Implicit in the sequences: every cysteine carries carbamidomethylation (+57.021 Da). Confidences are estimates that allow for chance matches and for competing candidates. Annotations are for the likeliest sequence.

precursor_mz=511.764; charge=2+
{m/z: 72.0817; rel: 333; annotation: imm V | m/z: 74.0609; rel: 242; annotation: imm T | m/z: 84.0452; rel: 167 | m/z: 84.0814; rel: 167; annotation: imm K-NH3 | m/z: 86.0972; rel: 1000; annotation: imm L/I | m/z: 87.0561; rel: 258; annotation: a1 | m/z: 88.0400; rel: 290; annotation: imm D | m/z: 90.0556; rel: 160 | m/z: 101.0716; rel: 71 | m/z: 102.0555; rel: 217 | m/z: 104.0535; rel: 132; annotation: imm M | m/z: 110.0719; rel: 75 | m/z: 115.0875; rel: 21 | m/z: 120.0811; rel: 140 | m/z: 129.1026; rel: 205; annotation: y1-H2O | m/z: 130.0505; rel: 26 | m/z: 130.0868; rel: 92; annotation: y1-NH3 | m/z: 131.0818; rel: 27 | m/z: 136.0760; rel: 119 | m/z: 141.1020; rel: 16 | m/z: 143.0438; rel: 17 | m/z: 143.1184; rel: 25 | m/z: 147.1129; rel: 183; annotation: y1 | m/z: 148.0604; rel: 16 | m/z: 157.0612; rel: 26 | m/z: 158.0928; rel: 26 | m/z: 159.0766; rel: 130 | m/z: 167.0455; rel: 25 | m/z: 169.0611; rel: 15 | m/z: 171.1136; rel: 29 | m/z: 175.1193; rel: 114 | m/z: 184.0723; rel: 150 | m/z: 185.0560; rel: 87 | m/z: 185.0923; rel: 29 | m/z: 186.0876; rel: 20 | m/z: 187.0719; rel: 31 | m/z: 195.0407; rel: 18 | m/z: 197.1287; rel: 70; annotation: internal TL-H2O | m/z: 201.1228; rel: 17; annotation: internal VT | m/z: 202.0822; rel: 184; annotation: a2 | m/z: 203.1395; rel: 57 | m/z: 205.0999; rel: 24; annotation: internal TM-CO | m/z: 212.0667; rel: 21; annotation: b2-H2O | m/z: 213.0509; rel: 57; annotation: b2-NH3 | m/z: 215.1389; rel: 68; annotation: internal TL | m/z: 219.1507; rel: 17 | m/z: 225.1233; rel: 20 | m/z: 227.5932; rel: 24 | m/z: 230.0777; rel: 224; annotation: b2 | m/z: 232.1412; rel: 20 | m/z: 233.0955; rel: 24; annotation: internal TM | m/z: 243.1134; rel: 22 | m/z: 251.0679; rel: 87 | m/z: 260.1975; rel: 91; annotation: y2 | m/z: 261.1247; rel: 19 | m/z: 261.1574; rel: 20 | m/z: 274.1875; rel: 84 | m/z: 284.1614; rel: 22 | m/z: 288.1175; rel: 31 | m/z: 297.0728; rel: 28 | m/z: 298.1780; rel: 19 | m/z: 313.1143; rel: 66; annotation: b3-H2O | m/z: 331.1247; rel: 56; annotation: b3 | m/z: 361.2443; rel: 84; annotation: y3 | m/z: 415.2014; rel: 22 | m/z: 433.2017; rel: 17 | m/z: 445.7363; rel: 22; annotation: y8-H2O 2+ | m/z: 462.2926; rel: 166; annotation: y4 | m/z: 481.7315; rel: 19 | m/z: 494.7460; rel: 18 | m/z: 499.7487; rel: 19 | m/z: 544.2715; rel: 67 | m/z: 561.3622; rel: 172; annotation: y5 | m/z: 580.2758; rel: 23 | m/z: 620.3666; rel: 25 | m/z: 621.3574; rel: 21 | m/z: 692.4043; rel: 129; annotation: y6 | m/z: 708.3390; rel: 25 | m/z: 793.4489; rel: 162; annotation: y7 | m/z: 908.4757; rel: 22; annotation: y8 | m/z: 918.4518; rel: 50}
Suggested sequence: NDTMVTTLK (99%)
Mods: none; Molecular formula: C42H75N11O16S; Backbone bonds with an ion: 8 of 8; Protein match: Thioredoxin domain-containing protein (MXAN_0290, Q1DFK3); Residues: 70-78; Taxon: Myxococcus xanthus; Neutral mass: 1021.513 Da; Order not shown by the fragments: none

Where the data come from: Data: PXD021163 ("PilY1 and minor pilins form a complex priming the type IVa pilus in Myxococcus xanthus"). Organism of origin: Myxococcus xanthus DK 1622. Experimental condition: strain: DK1622 derivative. Digestion of the proteins employed trypsin. For these measurements the instrument was Q Exactive.